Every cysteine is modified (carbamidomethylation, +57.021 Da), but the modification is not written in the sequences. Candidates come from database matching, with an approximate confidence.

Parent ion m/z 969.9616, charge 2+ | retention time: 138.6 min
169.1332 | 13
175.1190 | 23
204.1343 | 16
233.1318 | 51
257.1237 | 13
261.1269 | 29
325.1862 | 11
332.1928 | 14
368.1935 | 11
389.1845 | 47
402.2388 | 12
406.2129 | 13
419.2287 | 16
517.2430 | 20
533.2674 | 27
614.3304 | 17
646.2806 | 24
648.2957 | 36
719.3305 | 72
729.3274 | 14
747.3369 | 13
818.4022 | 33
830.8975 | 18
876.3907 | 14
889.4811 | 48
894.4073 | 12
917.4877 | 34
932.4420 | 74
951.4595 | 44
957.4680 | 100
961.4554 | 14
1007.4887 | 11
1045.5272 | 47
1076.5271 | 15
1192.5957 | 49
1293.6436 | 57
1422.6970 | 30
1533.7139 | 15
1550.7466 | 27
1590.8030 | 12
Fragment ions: none made
Match: no reliable match
Neutral mass: 1937.909 Da

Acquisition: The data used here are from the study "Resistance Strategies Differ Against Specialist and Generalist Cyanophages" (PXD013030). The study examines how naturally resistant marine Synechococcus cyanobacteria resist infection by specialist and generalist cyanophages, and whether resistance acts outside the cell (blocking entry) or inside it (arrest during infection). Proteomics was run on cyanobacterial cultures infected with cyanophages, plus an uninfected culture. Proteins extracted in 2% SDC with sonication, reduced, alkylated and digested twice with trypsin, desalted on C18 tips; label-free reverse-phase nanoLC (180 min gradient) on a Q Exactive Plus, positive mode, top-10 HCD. Sample details: organism: Synechococcus; treatment: cyanophage infection. The protein sample was treated with trypsin for digestion. Fragmentation | HCD.